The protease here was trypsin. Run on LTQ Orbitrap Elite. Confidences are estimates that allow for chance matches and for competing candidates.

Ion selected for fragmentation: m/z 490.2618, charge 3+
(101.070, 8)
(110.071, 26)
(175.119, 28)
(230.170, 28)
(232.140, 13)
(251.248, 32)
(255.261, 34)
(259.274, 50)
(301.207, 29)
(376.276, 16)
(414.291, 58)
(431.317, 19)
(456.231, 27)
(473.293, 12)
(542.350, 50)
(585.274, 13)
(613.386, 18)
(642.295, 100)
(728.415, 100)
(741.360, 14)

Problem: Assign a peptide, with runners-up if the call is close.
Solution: [+229.1629]-ALQADVGEGSHR
Probability: 99%
Next best: nothing close

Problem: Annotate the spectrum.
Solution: imm Q at 101.07, imm H at 110.07, y1 at 175.12, cleaved tag at 230.17, b1 at 301.21, b2 at 414.29, y4 at 456.23, b3 at 542.35, y5 at 585.27, b4 at 613.39, y6 at 642.30, b5 at 728.42, y7 at 741.36